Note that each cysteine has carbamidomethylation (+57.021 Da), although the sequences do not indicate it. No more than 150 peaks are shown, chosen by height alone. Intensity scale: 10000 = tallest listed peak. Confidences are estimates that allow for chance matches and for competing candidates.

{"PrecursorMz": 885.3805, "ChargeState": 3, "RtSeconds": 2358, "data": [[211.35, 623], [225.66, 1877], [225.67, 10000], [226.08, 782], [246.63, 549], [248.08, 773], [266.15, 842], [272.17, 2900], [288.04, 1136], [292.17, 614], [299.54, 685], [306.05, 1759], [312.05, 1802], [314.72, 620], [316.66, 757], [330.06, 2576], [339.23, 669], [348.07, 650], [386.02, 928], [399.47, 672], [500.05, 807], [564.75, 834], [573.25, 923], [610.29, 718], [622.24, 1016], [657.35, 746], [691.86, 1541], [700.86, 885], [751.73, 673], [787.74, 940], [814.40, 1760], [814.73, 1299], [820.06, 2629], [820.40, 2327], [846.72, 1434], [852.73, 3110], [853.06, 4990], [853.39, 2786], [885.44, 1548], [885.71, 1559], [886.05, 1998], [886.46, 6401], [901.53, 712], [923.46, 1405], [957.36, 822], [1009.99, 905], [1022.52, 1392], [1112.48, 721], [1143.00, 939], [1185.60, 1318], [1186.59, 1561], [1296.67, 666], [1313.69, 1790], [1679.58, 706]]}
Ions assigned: 272.17 = y2 +PR, 610.29 = b6, 923.46 = b9 +AEI, 1022.52 = b10 +V, 1185.60 = b11 +Y, 1313.69 = b12 +K, 657.35 = b12^2, 622.24 = y11-H3PO4^2, 1296.67 = b12-NH3, 691.86 = b13-H3PO4^2, 1143.00 = b21-H3PO4^2, 852.73 = prec-H3PO4^3, 853.06 = prec-H3PO4^3 13C, 853.39 = prec-H3PO4^3 13C2, 1186.59 = b11 13C
Candidate: AKTDHGAEIVYKS(+79.97)PVVS(+79.97)GDTS(+79.97)PR, tentative; else AKTDHGAEIVYKS(+79.97)PVVSGDT(+79.97)S(+79.97)PR, doubtful; else AKTDHGAEIVYKSPVVS(+79.97)GDT(+79.97)S(+79.97)PR, doubtful
Species: Homo sapiens

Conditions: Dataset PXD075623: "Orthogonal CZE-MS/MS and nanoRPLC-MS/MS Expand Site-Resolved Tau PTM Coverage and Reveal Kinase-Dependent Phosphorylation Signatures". Origin (species): Homo sapiens. Peptides were produced with trypsin as the protease. Tandem mass spectra were obtained on Orbitrap Exploris 480 by means of HCD fragmentation.